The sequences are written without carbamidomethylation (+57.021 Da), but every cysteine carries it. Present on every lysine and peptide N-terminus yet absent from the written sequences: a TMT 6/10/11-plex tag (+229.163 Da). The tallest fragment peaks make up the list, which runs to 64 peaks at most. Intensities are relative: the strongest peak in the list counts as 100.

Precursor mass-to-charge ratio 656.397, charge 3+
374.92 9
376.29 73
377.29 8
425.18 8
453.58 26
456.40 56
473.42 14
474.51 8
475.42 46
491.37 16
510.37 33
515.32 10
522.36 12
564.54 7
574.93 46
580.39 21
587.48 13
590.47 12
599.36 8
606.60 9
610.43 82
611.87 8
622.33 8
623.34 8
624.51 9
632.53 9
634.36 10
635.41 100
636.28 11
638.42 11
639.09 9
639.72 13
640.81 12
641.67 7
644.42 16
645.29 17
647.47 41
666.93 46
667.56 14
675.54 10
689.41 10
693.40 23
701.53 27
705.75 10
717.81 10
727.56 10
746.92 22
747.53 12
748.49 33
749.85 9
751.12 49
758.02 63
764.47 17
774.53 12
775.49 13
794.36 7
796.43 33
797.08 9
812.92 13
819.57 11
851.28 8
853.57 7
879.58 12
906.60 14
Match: LLPPQQLEAICVK
ID confidence: 99%
Next best: none close
Formula: C84[13C]8H157N19[15N]2O23S | Share of listed intensity explained: 49% | Protein match: Isoform 3 of Zinc finger protein 839 (ZNF839, A8K0R7-5) | Protein positions: 92-104 | Species: Homo sapiens | Neutral mass: 1966.169 Da | Order not fixed by the main ion series: P3-Q6
Peak assignments:
374.92,y4++
376.29,y1
377.29,y1 13C
456.40,b2
475.42,y2
510.37,b7++
574.93,b8++
610.43,b9++
635.41,y3
636.28,y3 13C
666.93,b10++
746.92,b11++
748.49,y4
796.43,b12++
812.92,y12++
819.57,y5
906.60,b6

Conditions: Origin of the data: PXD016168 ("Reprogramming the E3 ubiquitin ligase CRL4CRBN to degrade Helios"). The sample under study is from Homo sapiens. Sample details: run type: fraction series; strain: Jurkat; material: cells; health: T-cell acute lymphoblastic leukemia cell line; time: 4 hours; tmt channels: vehicle (DMSO) x3, ALV1 1 µM, ALV2 1 µM; fraction: 22. Enzymatic digestion was performed using trypsin. Instrument = Orbitrap Fusion Lumos; fragmentation = CID. MS2 resolution: low (0.5 m/z tolerance).